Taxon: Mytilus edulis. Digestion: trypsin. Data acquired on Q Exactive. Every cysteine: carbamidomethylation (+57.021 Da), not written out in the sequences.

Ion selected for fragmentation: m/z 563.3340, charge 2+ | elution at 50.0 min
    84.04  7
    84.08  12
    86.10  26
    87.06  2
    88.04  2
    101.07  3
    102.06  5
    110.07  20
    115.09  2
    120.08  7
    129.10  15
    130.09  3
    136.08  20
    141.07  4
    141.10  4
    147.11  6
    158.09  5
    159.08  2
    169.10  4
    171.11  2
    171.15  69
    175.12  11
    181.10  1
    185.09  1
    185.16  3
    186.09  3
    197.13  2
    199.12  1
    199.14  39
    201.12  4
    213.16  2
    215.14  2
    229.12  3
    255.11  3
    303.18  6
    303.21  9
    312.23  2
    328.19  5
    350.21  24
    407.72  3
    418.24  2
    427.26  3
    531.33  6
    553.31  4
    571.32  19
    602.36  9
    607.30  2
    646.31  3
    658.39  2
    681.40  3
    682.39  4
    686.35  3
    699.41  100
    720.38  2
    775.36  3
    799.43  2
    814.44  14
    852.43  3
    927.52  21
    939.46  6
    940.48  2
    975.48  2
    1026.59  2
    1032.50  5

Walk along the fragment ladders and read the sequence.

For precursor m/z 563.3340 and charge 2+: neutral mass 1124.653 Da.

y series, read from the C-terminus, starting from water plus a proton (19.018):
y1 147.11: +128.09 = K
y2 303.21: +156.10 = R
y3 418.24: +115.03 = D
y4 531.33: +113.09 = L/I
y5 602.36: +71.03 = A
y6 699.41: +97.05 = P
y7 814.44: +115.03 = D
y8 927.52: +113.08 = L/I
y9 1026.59: +99.07 = V
Taking the last y ion from MH+ leaves 99.07 = V

b series | from N-terminus | start H+ (1.007):
b2 199.14: +198.13 = perhaps V + V
b3 312.23: +113.09 = L/I
b4 427.26: +115.03 = D

The matched sequence, VVLDPALDRK, has a theoretical mass of 1124.655 Da. These steps cannot tell L from I.

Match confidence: 0.99
Peaks accounted for: 84.08: Imm-K-NH3 | 86.10: Imm-L/I | 88.04: Imm-D | 129.10: y1-H2O | 130.09: y1-NH3 | 141.10: int(PA-CO) | 147.11: y1 | 169.10: int(PA) | 171.15: a2 | 185.16: int(VL-CO) | 199.14: b2 | 201.12: int(LD-CO) | 213.16: int(VL) | 229.12: int(LD) | 303.21: y2 | 312.23: b3 | 328.19: int(VLD) | 350.21: y6^2 | 407.72: y7^2 | 418.24: y3 | 427.26: b4 | 531.33: y4 | 553.31: int(PALDR) | 602.36: y5 | 681.40: y6-H2O | 682.39: y6-NH3 | 699.41: y6 | 814.44: y7 | 927.52: y8 | 1026.59: y9